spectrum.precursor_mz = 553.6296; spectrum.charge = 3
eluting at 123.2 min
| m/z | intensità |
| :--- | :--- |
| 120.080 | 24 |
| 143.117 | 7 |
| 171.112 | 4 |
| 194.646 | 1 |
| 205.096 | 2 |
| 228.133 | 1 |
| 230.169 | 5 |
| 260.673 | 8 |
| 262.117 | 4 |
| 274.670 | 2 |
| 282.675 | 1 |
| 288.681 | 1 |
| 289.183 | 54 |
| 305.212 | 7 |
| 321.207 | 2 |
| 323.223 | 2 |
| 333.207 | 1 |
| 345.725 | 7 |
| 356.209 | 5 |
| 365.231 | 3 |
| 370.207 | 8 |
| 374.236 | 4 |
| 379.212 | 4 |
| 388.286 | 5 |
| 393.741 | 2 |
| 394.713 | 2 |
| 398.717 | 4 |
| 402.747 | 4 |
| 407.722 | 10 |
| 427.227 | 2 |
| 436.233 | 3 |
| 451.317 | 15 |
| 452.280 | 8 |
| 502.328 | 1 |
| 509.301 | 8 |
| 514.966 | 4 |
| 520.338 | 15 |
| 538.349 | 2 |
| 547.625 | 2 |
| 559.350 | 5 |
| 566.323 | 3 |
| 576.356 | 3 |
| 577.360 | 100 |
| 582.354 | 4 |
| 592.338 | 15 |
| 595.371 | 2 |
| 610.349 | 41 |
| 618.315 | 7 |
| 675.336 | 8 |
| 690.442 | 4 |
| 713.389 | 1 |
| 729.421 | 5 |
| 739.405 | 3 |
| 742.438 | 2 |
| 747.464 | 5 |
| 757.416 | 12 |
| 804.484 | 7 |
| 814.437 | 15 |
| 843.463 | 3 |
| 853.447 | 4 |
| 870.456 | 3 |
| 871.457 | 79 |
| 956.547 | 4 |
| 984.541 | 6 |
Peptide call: [+304.2071]-FGTFGGLGS[+79.9663]K[+304.2071] [99%]
Elemental formula: C61[13C]14H118N13[15N]4O22P; Bonds covered: 9 of 9; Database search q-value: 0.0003; Neutral mass: 1657.867 Da
Annotation:
ion	m/z
y1	451.317
y2	618.315
y3	675.336
y4^2	394.713
b1	452.280
b2	509.301
b3	610.349
b4	757.416
b5	814.437
b6	871.457
b7	984.541
y2-H3PO4	520.338
y2-H3PO4^2	260.673
y3-H3PO4	577.360
y3-H3PO4^2	289.183
y4-H3PO4	690.442
y4-H3PO4^2	345.725
y5-H3PO4	747.464
y5-H3PO4^2	374.236
y6-H3PO4	804.484
y6-H3PO4^2	402.747
b3-H2O	592.338
b4-H2O	739.405
b6-H2O	853.447
a3	582.354
a4	729.421
a6	843.463
a7	956.547
p-H2O^3	547.625
int(GL-CO)	143.117
int(GL)	171.112
int(FG)	205.096
int(GGL)	228.133
int(FGG)	262.117
immonium F	120.080
intact tag	305.212

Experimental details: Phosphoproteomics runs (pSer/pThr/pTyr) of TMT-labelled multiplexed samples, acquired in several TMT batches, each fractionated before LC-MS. Conditions of this sample: fraction: 6. Proteolysis was carried out with trypsin. MS/MS fragmentation: HCD.